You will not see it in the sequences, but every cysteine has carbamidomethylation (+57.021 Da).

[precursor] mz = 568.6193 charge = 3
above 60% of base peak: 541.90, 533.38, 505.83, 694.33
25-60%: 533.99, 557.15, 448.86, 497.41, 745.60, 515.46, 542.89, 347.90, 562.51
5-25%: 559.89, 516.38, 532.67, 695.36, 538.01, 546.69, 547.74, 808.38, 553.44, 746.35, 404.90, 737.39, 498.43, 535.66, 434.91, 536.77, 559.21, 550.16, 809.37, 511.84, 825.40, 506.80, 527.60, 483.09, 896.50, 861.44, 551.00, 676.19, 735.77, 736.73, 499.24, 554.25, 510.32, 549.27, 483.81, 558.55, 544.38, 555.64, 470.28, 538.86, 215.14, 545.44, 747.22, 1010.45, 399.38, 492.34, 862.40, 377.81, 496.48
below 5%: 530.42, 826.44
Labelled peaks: 496.48 [y4]; 694.33 [y6]; 347.90 [y6++]; 808.38 [y7]; 745.60 [y14++]; 215.14 [b2]; 377.81 [b7++]; 825.40 [b8]; 896.50 [b9]; 448.86 [b9++]; 1010.45 [b10]; 505.83 [b10++]; 735.77 [b14++]; 695.36 [y6 M+1]; 809.37 [y7 M+1]; 826.44 [b8 M+1]
Putative peptide: DVAM(ox)HIAAANPTYVSK
Assignment confidence: confident, 99%
Next best: nothing close
Mods: oxidation on M4 | Formula: C74H118N20O24S | Explained intensity: 29% | Backbone bonds with an ion: 7 of 15 | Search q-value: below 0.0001 | Taxon: Eubacterium limosum | Precursor neutral mass: 1702.836 Da

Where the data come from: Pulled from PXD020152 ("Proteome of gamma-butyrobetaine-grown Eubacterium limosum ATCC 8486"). Sample from Eubacterium limosum. Recorded for this sample: strain: ATCC 8486; genome: CP019962.1; material: cells; treatment: gamma-butyrobetaine as growth substrate; dose: 50 mM; medium: defined anaerobic low salt medium. Protease for the digest: trypsin. Measured on Orbitrap Fusion. Fragment tolerance: 0.5 m/z.